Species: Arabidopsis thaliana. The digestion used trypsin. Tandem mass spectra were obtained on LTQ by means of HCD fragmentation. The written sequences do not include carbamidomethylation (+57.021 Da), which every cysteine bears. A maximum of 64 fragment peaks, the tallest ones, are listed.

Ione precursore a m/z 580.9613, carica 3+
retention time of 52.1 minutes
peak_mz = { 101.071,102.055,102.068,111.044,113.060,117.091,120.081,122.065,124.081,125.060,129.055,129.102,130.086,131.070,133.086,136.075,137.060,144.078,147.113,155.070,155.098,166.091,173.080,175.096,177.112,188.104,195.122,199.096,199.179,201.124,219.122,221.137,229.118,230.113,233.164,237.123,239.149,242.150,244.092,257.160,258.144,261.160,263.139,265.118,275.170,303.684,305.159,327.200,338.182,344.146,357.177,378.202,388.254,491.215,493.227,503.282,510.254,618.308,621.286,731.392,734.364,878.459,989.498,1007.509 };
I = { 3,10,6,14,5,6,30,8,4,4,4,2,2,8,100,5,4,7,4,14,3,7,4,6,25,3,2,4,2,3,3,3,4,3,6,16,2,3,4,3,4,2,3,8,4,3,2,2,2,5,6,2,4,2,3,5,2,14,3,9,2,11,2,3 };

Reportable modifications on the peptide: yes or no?
Negative.

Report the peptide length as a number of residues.
It contains 14 residues.

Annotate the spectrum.
imm(F) = 120.081, a2 = 237.123, y5 = 618.308, y7 = 878.459, imm(E) = 102.055, y6 = 731.392, b2 = 265.118, internal-LDQ = 357.177, imm(Y) = 136.075, internal-IDD = 344.146, y4 = 503.282, y2 = 275.170, y3 = 388.254, y2-17 = 258.144, y1 = 147.113, imm(Q) = 101.071, b5 = 621.286, y2-18 = 257.160, b4 = 493.227, y8 = 1007.509, y1-18 = 129.102, internal-FIDD = 491.215, b3 = 378.202, y8-18 = 989.498, b6 = 734.364, y1-17 = 130.086

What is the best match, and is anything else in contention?
TYLDQLEFIDDLQK - 99%

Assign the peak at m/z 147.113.
The ion observed at m/z 147.113 is y1. It represents the last residue (K), charge 1+.

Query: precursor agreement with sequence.
The calculated value is m/z 580.9612, and the resulting error is +0.2 ppm.